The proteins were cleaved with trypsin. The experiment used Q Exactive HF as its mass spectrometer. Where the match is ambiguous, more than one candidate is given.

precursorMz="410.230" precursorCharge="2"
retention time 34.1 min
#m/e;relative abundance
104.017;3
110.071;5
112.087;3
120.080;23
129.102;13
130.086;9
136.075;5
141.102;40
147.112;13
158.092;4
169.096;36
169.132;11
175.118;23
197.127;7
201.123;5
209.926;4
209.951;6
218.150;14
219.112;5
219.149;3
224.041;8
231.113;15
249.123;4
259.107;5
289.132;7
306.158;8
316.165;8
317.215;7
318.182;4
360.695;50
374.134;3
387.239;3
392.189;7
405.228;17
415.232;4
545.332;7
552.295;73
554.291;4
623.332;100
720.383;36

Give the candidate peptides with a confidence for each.
VPAFVMR (confidence 0.99)

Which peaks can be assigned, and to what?
y5: 623.332
y4: 552.295
y6^2+: 360.695
internal PA-28: 141.102
internal PA: 169.096
y6: 720.383
F immonium: 120.080
y1: 175.118
y3: 405.228
a2: 169.132
internal PAF: 316.165
y2: 306.158
y2-17: 289.132
b2: 197.127
internal AF: 219.112
y1-17: 158.092
b4: 415.232
internal AFV: 318.182
R-17 immonium: 112.087
a4: 387.239

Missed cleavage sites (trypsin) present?
No missed cleavages.

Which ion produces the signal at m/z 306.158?
m/z 306.158 = y2; the last 2 residues (MR), charge 1+.

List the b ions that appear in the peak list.
b2 and b4.

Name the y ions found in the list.
y1, y2, y3, y4, y5 and y6.